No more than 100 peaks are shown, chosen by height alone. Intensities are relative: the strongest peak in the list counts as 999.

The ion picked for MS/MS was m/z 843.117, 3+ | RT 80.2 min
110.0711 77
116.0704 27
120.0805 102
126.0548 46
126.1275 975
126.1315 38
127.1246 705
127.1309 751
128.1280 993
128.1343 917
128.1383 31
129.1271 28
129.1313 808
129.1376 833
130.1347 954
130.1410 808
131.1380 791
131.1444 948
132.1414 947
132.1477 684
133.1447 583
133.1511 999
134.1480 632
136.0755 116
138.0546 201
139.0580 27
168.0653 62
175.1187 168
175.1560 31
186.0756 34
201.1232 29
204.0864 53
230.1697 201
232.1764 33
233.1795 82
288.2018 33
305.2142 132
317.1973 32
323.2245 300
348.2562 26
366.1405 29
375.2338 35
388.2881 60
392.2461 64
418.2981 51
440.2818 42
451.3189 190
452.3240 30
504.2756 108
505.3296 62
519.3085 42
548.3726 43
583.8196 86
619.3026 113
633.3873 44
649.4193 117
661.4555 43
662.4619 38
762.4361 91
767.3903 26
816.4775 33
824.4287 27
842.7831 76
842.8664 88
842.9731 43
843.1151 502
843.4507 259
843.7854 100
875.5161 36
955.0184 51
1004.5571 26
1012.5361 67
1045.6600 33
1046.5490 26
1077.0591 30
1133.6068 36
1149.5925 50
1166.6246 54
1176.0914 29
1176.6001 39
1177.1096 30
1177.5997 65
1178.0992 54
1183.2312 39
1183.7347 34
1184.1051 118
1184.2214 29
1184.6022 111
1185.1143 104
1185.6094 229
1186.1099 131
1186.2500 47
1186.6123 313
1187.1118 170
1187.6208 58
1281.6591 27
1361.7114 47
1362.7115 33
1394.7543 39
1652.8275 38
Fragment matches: 126.1275 is reporter ion; 126.1315 is reporter ion; 127.1246 is reporter ion; 127.1309 is reporter ion; 128.1280 is reporter ion; 128.1343 is reporter ion; 128.1383 is reporter ion; 129.1271 is reporter ion; 129.1313 is reporter ion; 129.1376 is reporter ion; 130.1347 is reporter ion; 130.1410 is reporter ion; 131.1380 is reporter ion; 131.1444 is reporter ion; 132.1414 is reporter ion; 132.1477 is reporter ion; 133.1447 is reporter ion; 133.1511 is reporter ion; 134.1480 is reporter ion; 175.1187 is y1; 288.2018 is y2; 305.2142 is cleaved tag; 375.2338 is y3; 392.2461 is b1; 504.2756 is y4; 505.3296 is b2; 583.8196 is y7^2; 619.3026 is y5; 633.3873 is b3; 762.4361 is b4; 843.1151 is precursor^3; 843.4507 is precursor^3 isotope; 843.7854 is precursor^3 2nd isotope; 875.5161 is b5; 955.0184 is b11^2; 1004.5571 is b6; 1012.5361 is b12^2; 1077.0591 is b13^2; 1133.6068 is b7; 1149.5925 is y7-17; 1166.6246 is y7; 1281.6591 is y8; 1361.7114 is b9; 1362.7115 is b9 isotope; 1394.7543 is y9; 1652.8275 is y11
Best hit: (tmtpro)-SIQEIQ(deam)ELDK(tmtpro)DDESLR (prob. 0.99)
Formula: C95[13C]14H181N23[15N]4O40; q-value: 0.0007; Protein match: Rho GDP-dissociation inhibitor 1 (ARHGDIA, P52565); Precursor neutral mass: 2526.329 Da

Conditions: Sample organism: Homo sapiens. The digest was prepared with trypsin. Run on Orbitrap Exploris 480, fragmented with HCD.